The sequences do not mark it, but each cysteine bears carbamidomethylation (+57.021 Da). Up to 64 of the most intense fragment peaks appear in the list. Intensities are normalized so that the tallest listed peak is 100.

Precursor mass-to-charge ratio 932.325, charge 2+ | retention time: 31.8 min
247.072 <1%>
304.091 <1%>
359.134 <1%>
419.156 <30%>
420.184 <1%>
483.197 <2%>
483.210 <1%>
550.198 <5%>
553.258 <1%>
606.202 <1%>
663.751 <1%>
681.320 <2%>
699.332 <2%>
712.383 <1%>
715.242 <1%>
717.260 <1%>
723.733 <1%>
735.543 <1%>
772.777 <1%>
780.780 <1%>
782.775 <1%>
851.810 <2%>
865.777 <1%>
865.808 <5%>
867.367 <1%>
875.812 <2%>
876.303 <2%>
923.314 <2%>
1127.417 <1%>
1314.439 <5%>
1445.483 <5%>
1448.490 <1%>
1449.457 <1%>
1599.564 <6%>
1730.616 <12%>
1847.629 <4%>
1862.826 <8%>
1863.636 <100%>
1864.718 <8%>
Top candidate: DMGMGNMHHGMDMPGMD (very high, 99%)
Elemental formula: C71H110N22O25S6
Explained intensity: 78%
Bonds covered: 8 of 16
Protein match: Multicopper oxidase PcoA (CCNA_01015, A0A0H3C598)
Residues: 361-377
Taxon: Caulobacter vibrioides
Precursor neutral mass: 1862.635 Da
Termini: one end was not made by the enzyme
Peak assignments: 419.156 is y4, 550.198 is y5, 1127.417 is y10, 780.780 is y14^2, 247.072 is b2, 304.091 is b3, 606.202 is b6, 1314.439 is b12, 1445.483 is b13, 1599.564 is b15, 1730.616 is b16, 865.808 is b16^2, 923.314 is precursor-H2O^2, 1863.636 is precursor

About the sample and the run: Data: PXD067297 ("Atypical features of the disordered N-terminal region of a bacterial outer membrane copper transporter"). The sample was prepared from Caulobacter vibrioides NA1000. Recorded for this sample: strain: NA1000; medium: PYE. Digestion enzyme: trypsin. The instrument in this experiment was timsTOF Pro.